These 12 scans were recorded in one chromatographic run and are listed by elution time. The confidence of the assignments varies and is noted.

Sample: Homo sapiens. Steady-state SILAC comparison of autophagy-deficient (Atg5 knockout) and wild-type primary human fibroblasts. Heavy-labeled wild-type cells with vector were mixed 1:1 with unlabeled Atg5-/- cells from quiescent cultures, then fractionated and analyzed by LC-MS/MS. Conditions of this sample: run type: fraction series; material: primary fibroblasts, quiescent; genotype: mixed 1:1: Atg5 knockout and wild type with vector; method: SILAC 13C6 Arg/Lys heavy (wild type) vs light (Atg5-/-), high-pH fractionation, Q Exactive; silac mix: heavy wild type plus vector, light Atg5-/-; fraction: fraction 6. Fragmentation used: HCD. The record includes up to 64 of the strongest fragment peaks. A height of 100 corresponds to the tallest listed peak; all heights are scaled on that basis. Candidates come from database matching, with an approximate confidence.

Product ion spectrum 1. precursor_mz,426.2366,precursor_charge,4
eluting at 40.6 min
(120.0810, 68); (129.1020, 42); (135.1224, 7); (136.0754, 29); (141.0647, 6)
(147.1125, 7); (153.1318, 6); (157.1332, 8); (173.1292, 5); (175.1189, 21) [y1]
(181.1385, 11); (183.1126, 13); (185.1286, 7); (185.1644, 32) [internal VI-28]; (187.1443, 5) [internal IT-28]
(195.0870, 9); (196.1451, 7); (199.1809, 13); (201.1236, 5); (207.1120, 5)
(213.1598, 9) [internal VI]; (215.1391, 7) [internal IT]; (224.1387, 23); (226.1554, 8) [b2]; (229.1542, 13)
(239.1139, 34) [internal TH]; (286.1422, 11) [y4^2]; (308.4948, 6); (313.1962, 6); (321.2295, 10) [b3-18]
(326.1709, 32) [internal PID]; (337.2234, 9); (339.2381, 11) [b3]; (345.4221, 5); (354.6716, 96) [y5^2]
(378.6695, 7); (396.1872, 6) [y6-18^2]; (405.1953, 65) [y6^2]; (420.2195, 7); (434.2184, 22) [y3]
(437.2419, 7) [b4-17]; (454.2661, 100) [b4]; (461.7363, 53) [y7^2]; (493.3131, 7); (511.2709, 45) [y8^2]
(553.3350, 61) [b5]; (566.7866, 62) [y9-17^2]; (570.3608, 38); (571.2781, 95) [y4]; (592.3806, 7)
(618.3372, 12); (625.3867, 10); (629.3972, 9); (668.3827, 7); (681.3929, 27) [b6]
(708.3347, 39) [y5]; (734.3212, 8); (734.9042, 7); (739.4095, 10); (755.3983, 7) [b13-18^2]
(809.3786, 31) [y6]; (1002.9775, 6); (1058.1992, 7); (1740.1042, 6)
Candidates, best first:
* KPIDVQVITHHMQR	near certain, 99%

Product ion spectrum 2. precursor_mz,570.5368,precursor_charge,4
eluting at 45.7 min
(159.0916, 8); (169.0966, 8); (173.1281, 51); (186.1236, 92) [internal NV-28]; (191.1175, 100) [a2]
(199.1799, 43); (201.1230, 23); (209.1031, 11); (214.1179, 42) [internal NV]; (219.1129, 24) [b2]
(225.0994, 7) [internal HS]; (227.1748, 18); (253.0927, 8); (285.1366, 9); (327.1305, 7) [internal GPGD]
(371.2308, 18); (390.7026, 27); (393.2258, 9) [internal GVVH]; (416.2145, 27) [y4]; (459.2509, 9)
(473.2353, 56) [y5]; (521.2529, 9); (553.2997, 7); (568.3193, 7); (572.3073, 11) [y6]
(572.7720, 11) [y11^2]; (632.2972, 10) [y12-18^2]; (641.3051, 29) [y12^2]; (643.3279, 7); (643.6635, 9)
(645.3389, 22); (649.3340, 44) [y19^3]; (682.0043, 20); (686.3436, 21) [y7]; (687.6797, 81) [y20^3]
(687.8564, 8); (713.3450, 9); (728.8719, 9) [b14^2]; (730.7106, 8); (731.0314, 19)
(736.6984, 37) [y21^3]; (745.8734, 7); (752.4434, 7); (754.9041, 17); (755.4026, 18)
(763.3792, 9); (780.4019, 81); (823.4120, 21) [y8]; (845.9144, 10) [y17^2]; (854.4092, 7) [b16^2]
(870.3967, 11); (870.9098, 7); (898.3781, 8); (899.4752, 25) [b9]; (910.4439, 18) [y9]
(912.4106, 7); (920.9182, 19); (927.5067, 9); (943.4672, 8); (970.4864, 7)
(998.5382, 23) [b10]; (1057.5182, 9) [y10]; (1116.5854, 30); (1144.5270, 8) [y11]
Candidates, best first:
* AFDVRPGGVVHSFSHNVGPGDK	near certain, 99%

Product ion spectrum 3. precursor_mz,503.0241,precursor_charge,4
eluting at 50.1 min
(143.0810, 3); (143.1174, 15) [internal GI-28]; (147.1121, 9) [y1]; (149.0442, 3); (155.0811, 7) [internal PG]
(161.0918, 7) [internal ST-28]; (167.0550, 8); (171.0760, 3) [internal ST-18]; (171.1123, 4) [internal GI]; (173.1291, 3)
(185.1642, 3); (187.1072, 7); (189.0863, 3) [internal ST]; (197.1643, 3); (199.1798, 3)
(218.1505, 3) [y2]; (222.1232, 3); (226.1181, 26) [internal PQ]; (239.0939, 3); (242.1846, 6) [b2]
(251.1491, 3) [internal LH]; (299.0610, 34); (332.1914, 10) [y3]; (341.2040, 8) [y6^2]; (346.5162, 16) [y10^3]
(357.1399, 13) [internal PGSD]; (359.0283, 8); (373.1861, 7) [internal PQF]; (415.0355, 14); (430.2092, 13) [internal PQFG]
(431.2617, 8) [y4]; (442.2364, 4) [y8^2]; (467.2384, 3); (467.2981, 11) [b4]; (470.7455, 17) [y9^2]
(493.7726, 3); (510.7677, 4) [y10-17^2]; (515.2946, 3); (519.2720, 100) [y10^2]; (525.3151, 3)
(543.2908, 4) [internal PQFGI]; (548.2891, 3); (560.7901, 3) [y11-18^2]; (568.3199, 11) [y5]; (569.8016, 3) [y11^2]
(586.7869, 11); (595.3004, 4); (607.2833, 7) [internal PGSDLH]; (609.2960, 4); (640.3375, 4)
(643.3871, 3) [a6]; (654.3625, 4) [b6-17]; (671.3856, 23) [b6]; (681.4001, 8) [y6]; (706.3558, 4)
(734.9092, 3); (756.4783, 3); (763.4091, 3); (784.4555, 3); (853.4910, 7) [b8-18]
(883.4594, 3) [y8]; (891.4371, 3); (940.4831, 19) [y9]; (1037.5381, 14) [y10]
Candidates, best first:
* KLPQFGISTPGSDLHVNAK	near certain, 99%

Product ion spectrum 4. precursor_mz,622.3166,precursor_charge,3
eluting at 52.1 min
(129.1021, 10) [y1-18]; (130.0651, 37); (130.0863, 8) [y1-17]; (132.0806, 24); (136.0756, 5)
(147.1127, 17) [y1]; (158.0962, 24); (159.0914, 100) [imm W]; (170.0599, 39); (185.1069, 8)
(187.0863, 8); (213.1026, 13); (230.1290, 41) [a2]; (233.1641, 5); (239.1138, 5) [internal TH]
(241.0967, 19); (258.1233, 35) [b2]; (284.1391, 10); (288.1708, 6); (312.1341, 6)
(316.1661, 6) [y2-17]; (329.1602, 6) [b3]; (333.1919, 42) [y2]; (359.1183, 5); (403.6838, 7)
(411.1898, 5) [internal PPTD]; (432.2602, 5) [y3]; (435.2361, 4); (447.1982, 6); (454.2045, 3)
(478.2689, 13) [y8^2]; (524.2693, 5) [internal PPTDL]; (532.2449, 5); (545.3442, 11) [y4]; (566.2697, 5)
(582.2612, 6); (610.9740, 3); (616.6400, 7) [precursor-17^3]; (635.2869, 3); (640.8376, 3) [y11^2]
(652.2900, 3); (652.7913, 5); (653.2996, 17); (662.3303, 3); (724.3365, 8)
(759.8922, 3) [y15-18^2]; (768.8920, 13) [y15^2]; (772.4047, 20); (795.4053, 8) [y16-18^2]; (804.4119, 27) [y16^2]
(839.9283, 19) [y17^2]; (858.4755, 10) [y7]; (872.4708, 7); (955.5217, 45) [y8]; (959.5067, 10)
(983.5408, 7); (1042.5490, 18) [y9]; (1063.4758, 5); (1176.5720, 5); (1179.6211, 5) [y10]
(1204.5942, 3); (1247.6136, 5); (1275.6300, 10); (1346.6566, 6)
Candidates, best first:
* WAAGAGATHSPPTDLVWK	near certain, 99%

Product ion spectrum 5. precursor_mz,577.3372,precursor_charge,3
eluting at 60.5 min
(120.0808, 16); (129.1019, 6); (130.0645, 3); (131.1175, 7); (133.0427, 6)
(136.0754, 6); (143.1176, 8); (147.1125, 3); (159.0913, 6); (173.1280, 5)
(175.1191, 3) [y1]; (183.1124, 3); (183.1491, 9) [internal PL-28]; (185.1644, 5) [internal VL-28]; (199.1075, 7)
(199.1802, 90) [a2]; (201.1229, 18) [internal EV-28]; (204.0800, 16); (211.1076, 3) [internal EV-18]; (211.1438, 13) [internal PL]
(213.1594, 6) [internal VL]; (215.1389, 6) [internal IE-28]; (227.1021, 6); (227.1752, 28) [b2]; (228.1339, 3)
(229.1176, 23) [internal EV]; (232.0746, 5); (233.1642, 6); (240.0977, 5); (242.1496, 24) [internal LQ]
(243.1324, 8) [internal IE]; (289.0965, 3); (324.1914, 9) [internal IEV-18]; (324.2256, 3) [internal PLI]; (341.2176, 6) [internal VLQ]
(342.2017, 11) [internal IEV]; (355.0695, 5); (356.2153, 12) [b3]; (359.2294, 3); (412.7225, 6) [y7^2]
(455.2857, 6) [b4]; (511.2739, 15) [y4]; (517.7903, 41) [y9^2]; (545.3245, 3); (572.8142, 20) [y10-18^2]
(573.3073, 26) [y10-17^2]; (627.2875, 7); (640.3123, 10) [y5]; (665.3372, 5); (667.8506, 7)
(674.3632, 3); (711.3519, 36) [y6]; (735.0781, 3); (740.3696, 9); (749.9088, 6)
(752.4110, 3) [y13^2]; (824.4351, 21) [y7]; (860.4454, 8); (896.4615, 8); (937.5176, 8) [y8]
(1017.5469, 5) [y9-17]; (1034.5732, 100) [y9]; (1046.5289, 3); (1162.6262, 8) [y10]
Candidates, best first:
* LIEVLQPLIAEHQAR	near certain, 99%

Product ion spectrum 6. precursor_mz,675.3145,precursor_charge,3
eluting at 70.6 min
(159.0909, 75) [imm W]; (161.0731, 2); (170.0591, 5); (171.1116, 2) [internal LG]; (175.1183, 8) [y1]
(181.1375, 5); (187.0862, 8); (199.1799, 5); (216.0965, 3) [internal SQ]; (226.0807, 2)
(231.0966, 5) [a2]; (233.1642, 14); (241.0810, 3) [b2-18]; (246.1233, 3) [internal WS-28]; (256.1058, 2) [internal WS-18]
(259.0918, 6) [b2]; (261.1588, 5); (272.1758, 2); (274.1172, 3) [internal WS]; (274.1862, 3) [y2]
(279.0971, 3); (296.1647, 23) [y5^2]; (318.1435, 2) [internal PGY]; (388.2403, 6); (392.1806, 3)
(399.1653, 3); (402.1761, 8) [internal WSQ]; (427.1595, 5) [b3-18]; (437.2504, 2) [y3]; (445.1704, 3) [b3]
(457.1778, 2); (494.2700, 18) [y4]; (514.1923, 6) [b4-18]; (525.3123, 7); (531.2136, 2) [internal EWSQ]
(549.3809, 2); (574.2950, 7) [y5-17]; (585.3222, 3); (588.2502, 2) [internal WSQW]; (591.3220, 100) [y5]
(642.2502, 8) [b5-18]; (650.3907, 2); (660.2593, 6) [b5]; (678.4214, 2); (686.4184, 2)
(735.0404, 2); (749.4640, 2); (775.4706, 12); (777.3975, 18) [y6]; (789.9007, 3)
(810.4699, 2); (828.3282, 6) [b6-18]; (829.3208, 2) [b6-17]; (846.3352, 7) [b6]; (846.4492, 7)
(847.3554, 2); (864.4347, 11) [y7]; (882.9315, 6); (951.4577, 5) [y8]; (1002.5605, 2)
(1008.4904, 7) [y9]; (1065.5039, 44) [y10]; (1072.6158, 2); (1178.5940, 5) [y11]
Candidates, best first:
* EEWSQWLGGSSWPGYVR	near certain, 99%

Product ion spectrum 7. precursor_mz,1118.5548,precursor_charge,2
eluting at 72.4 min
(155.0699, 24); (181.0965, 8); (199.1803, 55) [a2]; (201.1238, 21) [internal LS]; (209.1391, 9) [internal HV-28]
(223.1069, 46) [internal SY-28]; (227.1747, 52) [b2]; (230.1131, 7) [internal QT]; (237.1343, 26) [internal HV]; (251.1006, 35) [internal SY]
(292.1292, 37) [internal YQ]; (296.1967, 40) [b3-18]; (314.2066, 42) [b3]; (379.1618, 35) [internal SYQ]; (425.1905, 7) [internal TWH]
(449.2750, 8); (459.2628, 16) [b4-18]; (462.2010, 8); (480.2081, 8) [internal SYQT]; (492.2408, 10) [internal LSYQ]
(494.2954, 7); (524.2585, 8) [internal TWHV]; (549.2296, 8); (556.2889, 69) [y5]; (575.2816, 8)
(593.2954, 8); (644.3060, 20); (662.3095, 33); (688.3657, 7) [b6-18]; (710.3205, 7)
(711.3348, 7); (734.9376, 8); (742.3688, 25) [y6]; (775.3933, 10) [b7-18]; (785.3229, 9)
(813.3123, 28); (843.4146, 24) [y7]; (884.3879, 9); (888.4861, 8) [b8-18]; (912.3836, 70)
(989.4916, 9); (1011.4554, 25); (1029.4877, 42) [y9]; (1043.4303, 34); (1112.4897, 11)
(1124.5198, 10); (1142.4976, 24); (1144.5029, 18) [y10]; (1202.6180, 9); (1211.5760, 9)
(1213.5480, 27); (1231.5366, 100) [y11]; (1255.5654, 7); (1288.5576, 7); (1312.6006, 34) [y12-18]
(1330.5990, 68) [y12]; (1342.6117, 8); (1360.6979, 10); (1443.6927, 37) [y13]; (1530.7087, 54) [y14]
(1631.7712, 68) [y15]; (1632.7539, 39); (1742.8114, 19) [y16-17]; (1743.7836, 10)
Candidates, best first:
* LLSYQTSLVSDGETWHVMGI	near certain, 99%

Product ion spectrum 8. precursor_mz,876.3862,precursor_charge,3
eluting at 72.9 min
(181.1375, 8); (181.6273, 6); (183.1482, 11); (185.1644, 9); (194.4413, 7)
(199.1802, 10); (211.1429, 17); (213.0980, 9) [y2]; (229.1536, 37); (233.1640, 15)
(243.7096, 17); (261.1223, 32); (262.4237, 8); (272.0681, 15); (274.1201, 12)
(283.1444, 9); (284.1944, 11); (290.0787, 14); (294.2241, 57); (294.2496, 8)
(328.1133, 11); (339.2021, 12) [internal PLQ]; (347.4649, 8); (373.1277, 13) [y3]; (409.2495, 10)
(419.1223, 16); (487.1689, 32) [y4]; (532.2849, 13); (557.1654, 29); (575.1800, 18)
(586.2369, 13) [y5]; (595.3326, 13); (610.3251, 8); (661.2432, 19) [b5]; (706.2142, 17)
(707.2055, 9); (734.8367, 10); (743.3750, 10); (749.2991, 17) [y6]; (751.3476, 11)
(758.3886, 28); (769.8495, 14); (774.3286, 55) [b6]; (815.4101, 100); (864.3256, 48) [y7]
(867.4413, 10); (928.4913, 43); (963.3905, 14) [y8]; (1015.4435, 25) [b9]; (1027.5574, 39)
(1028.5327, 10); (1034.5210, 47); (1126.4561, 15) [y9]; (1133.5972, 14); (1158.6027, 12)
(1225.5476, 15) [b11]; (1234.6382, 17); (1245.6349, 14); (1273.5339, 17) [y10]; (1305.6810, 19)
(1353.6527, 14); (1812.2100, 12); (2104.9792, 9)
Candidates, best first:
* YDNMHIPGSPLQFYVDYVNC[+57.0215]GH via the M+1 peak	likely, 75%
* YDNMHIPGSPLQ[+0.9840]FYVDYVNC[+57.0215]GH	long shot, 15%

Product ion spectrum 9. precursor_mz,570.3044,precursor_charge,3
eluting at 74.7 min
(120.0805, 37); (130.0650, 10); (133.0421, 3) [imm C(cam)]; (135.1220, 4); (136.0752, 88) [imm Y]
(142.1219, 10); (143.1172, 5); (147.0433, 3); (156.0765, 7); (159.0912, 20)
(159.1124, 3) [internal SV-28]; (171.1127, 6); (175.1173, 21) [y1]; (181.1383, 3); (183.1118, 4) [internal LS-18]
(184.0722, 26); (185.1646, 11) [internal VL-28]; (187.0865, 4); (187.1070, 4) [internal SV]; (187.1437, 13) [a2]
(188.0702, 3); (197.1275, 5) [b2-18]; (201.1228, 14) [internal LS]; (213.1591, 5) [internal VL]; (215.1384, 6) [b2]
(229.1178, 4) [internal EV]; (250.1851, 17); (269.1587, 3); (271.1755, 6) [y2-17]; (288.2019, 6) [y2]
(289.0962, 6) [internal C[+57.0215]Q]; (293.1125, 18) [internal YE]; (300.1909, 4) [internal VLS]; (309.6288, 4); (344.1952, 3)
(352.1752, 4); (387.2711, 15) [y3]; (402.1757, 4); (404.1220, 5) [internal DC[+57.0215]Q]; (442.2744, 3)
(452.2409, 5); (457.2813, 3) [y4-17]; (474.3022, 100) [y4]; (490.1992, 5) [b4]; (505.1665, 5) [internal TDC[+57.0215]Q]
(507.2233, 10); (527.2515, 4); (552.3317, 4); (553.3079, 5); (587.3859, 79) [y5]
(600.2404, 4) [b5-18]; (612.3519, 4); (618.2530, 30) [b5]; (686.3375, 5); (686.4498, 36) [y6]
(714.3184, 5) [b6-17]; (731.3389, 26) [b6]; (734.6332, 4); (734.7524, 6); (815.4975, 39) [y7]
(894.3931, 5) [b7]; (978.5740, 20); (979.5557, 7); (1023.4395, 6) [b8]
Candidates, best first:
* LTDC[+57.0215]QIYEVLSVIR	near certain, 99%

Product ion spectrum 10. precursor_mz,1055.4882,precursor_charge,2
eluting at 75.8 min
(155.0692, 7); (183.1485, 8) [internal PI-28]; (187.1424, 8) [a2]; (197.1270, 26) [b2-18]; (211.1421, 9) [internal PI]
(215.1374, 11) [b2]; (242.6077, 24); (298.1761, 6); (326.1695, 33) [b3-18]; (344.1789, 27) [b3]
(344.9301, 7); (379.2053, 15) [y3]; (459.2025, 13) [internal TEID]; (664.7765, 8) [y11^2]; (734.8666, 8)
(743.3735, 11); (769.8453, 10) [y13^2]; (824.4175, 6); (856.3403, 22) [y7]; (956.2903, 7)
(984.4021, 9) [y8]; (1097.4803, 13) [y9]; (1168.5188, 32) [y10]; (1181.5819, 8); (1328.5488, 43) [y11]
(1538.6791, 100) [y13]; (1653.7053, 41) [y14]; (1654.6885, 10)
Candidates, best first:
* ITEIDPIC[+57.0215]ALQAC[+57.0215]MDGFR	near certain, 99%

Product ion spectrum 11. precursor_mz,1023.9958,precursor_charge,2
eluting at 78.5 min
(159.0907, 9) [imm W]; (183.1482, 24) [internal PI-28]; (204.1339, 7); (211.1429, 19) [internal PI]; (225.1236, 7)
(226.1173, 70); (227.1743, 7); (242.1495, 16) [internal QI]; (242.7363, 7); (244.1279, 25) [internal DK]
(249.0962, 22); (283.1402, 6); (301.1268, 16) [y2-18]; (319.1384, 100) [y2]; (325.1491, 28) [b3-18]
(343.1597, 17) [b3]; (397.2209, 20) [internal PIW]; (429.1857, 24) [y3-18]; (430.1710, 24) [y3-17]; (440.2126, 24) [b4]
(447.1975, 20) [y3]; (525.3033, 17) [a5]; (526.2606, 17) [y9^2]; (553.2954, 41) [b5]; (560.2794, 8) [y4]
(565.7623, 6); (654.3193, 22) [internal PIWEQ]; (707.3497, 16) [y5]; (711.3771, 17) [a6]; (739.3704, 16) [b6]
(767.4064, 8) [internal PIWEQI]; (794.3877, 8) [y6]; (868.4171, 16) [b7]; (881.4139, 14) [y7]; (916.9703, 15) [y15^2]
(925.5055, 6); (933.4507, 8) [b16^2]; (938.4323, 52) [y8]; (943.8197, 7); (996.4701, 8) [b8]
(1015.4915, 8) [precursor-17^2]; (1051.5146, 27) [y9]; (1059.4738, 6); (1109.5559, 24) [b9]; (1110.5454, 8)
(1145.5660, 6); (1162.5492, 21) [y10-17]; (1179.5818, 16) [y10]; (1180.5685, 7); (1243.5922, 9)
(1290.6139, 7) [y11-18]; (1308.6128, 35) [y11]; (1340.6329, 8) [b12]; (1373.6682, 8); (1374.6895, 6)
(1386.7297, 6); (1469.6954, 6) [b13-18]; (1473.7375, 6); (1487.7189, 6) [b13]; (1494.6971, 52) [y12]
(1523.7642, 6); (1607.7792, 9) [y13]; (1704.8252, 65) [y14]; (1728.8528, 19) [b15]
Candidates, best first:
* [+42.0106]-GDKPIWEQIGSSFIQHY	near certain, 99%

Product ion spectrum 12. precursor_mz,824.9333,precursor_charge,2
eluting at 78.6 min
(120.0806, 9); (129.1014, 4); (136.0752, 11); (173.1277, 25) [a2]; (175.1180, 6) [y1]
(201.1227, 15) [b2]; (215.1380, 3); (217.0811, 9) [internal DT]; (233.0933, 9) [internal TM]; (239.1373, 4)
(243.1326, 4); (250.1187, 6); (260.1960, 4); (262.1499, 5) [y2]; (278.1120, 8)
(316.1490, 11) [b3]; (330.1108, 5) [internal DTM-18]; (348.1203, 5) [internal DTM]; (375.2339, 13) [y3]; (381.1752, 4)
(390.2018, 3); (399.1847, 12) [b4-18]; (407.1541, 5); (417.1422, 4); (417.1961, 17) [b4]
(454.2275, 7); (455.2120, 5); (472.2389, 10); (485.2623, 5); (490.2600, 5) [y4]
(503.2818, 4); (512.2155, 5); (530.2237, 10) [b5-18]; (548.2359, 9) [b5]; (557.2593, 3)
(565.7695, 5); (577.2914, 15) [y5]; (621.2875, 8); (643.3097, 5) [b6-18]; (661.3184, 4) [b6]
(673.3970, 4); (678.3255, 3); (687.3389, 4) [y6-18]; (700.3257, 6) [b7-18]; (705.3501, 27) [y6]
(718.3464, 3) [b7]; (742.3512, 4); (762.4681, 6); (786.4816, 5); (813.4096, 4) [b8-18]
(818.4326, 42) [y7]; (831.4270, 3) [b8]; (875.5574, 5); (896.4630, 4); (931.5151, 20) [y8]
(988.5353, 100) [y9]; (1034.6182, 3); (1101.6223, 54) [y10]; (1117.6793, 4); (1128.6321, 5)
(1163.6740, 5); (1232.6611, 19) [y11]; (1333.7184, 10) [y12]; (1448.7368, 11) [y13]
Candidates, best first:
* SLDTMLGLLQSDLSR	near certain, 99%